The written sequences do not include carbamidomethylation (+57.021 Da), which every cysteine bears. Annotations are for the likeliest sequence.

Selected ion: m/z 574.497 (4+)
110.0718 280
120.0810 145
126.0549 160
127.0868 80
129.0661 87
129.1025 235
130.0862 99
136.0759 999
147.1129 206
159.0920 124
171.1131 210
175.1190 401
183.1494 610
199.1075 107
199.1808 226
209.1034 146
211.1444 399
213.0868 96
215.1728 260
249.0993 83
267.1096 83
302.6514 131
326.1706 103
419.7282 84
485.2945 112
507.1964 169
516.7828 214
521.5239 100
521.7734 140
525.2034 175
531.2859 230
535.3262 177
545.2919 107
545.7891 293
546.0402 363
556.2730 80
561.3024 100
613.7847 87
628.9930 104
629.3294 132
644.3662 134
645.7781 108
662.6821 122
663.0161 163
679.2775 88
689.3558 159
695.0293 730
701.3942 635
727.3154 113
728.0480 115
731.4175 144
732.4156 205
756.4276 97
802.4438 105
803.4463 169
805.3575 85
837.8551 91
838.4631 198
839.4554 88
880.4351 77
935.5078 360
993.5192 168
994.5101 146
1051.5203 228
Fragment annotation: {"147.1129": "y1 +K", "645.7781": "y9++", "727.3154": "y10++ +Y", "267.1096": "b2 +EH", "525.2034": "b5 +GNS", "679.2775": "b7 +PG", "129.1025": "y1-H2O", "130.0862": "y1-NH3", "613.7847": "y9-CH4SO++", "249.0993": "b2-H2O", "507.1964": "b5-H2O", "110.0718": "H immonium", "136.0759": "Y immonium", "159.0920": "W immonium"}
Best candidate: EHGNSPGYYDGRYWTM[Oxidation]W[Dioxidation]K
Estimated confidence: very low
Competing matches: EHGNSPGYYDGRYW[Dioxidation]TM[Oxidation]WK - very low
Too few site-determining ions to place the modification firmly.

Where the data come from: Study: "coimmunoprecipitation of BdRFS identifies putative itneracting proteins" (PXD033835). Species sampled: Brachypodium distachyon. Digested with trypsin. Spectra were recorded on Q Exactive HF using HCD fragmentation.